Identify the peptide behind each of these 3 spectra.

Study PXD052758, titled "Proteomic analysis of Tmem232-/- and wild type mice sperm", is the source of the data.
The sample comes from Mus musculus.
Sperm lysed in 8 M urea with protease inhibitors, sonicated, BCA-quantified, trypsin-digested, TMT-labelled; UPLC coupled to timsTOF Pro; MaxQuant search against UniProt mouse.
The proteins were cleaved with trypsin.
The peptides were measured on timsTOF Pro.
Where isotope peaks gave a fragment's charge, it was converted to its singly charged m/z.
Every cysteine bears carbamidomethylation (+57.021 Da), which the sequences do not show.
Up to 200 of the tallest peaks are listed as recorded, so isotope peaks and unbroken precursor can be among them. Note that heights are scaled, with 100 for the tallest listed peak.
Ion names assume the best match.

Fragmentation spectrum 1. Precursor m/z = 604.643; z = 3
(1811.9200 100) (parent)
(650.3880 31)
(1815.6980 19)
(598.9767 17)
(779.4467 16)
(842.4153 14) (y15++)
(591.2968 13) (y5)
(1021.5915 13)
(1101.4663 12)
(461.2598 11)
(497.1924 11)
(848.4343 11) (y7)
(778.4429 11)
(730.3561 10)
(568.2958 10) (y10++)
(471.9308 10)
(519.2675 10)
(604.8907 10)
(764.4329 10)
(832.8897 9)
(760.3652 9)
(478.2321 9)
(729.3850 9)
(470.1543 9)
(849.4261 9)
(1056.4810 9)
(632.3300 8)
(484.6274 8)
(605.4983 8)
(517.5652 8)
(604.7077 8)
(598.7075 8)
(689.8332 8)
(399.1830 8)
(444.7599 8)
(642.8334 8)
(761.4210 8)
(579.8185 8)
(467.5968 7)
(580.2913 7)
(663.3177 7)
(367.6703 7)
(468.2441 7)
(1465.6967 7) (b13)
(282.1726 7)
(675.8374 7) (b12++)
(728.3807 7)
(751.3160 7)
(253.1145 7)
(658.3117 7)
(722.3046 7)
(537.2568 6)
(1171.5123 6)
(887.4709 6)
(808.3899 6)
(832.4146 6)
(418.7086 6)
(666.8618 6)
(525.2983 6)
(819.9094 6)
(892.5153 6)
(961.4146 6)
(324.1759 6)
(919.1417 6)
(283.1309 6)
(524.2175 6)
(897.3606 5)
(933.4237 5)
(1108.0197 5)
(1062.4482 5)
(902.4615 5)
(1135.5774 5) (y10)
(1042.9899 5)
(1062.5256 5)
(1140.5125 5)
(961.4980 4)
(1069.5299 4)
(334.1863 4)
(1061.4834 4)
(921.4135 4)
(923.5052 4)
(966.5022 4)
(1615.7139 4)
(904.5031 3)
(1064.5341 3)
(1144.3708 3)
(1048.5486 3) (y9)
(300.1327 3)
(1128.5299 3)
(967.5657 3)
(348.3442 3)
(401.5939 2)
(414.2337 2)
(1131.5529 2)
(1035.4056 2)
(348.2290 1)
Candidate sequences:
#1 KGMVNFSSLEKEDLSK | probable, 90%
Backbone bonds with an ion: 7 of 15
Source protein: Leucine rich repeat containing 74A (Lrrc74a, F6QBN8)
Protein positions: 460-475

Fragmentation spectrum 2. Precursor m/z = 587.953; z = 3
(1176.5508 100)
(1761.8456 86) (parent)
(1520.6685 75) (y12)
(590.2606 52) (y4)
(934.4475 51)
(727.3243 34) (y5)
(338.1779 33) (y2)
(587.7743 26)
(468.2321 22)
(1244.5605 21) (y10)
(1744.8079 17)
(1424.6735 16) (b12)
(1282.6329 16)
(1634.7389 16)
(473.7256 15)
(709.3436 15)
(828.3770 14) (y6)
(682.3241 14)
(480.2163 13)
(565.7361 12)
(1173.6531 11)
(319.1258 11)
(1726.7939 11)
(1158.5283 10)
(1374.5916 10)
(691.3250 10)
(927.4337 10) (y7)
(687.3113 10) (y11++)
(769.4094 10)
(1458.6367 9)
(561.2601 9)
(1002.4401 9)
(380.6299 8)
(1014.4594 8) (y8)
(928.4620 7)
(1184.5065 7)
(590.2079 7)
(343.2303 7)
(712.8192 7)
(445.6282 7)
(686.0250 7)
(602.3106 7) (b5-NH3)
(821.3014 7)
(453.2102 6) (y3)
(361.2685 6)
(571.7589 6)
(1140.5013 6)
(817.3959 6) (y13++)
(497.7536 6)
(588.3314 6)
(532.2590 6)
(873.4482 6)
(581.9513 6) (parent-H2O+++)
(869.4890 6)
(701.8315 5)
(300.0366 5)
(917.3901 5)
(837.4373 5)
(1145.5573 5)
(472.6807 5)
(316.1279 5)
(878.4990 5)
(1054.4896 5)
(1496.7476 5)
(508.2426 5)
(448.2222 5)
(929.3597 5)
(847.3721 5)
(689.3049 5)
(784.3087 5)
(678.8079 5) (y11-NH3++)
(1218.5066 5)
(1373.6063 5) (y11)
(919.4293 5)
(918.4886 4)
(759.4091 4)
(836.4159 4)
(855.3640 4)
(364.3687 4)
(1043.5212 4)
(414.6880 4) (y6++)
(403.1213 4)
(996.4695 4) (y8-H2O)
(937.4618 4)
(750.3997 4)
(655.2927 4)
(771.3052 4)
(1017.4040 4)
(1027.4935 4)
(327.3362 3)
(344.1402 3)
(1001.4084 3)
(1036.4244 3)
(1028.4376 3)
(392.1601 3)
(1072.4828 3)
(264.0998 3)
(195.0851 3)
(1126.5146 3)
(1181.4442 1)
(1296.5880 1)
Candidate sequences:
#1 KLFETESVTHHDYR | confident, 99%
Backbone bonds with an ion: 11 of 13
Source protein: Sperm-associated antigen 8 (Spag8, Q3V0Q6)
Protein positions: 359-372

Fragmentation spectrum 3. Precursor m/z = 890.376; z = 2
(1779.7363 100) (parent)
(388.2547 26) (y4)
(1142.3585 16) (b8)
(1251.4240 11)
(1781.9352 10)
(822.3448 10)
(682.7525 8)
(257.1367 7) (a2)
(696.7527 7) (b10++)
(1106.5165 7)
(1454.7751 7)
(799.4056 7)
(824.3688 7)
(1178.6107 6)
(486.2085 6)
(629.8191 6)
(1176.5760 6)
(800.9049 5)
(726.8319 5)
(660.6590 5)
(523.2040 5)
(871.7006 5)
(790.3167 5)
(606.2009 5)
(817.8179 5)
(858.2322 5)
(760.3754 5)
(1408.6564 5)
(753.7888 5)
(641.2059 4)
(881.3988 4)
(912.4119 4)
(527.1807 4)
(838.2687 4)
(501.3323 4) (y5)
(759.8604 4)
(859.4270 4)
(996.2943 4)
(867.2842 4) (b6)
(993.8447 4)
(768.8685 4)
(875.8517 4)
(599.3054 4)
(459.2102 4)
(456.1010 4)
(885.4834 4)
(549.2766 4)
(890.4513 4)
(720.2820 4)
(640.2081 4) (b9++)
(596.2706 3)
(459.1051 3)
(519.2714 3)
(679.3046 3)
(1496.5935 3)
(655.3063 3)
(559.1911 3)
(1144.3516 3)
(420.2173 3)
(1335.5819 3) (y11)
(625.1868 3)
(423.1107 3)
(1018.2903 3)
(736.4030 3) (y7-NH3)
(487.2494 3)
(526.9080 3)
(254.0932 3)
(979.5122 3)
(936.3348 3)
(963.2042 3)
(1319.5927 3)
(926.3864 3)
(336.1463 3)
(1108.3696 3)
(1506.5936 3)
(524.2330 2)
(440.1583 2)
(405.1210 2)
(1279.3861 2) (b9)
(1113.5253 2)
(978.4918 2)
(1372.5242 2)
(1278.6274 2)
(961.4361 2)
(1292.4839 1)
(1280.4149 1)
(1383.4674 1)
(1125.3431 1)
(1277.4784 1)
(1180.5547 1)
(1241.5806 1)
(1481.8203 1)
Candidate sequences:
#1 HFCCFDCDHILAGK | probable, 90%
Backbone bonds with an ion: 5 of 13
Source protein: Testin (Tes, P47226)
Protein positions: 327-340